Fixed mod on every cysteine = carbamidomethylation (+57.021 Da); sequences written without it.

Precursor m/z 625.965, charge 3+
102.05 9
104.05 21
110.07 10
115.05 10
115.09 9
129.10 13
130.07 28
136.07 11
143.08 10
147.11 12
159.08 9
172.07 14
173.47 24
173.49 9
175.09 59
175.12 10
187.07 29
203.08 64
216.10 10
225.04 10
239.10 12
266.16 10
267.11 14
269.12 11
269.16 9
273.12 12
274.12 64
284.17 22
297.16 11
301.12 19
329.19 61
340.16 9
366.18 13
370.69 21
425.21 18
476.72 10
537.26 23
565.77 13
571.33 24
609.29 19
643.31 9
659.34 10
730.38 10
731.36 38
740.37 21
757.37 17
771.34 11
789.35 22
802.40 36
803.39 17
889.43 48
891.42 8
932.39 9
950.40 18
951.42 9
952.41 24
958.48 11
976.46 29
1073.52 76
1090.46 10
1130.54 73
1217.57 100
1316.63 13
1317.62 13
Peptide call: MAAAGGTVSGPSSACK[GG]PGR
Certainty: near certain
Modified residues: a diglycine remnant of ubiquitin on K16; Theoretical neutral mass: 1874.8727 Da; Explained intensity: 62%; Cleavages seen: 13 of 18; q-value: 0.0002; Organism: Mus musculus; Stretches of unproven order: M1-A2, A4-T7, P17-G18
Peak assignments: [(104.05, "Imm-M"), (115.05, "internal GG"), (115.09, "internal AA-CO"), (143.08, "internal AA"), (159.08, "internal GT"), (175.09, "a2"), (175.12, "y1"), (203.08, "b2"), (216.10, "internal GGT"), (274.12, "b3"), (329.19, "y3"), (366.18, "y5++"), (537.26, "y9++"), (565.77, "y10++"), (571.33, "y4"), (609.29, "y11++"), (731.36, "y5"), (757.37, "y15-H2O++"), (802.40, "y6"), (889.43, "y7"), (976.46, "y8"), (1073.52, "y9"), (1130.54, "y10"), (1217.57, "y11"), (1316.63, "y12"), (1317.62, "y12 13C")]

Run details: The sample under study is from Mus musculus. Cleavage enzyme: trypsin. Instrument: Orbitrap Fusion (fragmentation by HCD).